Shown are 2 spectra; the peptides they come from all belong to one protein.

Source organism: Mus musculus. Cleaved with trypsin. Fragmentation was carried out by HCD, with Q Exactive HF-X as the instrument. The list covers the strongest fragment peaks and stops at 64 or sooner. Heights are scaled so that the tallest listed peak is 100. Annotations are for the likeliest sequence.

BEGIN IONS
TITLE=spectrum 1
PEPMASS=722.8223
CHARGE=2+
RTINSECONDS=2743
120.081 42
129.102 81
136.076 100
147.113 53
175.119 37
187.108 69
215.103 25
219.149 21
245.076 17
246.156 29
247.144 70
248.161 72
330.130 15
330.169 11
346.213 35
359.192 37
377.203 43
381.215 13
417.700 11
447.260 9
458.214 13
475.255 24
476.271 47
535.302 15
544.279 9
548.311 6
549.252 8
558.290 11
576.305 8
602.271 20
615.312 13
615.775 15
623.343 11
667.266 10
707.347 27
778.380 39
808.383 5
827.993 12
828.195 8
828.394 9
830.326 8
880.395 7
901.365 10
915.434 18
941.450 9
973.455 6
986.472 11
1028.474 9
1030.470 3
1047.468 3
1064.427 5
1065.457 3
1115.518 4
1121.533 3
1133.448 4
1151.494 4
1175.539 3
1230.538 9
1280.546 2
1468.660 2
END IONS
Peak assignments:
  120.08 immonium F
  129.10 y1-H2O
  136.08 immonium Y
  147.11 y1
  187.11 a2
  215.10 b2
  245.08 int(DE)
  330.13 b3
  381.22 y3
  458.21 y7^2
  544.28 y4
  549.25 y9-H2O^2
  615.31 y5
  615.78 y10^2
  667.27 b6
  778.38 y6
  830.33 b7
  901.37 b8
  915.43 y7
  986.47 y8
  1064.43 b9
  1115.52 y9
  1133.45 b10-H2O
  1230.54 y10
First choice: DVDEAHYAYSFK (confidence 0.99)
Probably co-isolated: AMRENPYANAGKNPDEVSYAGDNFVR, charge 4, m/z 722.09; its peaks: y1 175.12, y4 535.30, b5 602.27, y6 707.35, y8 941.45, y9 1028.47, b9 1047.47, y13 1468.66

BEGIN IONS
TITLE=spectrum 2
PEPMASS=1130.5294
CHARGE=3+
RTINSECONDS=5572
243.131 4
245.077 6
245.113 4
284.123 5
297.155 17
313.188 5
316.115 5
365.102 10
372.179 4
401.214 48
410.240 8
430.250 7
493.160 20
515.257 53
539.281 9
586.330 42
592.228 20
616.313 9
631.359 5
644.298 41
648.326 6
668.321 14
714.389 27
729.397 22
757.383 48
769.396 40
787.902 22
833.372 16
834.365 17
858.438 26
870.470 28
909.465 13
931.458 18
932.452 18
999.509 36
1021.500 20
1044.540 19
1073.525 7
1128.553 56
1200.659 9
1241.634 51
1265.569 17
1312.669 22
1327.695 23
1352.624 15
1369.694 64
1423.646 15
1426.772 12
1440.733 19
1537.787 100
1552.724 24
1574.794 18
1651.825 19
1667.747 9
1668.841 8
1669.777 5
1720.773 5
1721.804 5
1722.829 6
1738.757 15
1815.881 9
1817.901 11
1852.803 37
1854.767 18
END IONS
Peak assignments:
  243.13 int(LE)
  245.08 int(DE)
  297.16 int(PAGA)
  313.19 int(AGAL)
  316.12 int(AED)
  372.18 int(LEE)
  401.21 y3
  410.24 int(PAGAL)
  430.25 b4
  515.26 y4
  539.28 int(PAGALE)
  616.31 b6
  644.30 y5
  648.33 y11-NH3^2
  729.40 b7
  757.38 y6
  769.40 y14^2
  834.37 b15^2
  858.44 b8
  870.47 y7
  999.51 y8
  1021.50 b9
  1128.55 y9
  1241.63 y10
  1265.57 b11
  1312.67 y11
  1369.69 y12
  1423.65 b13
  1440.73 y13
  1537.79 y14
  1651.83 y15
  1738.76 b16
  1852.80 b17
First choice: KMAVDALEYDESAEDANPAGALEEILENPER (confidence 0.99)

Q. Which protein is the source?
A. Transcription elongation factor SPT6 (Supt6h, Q62383).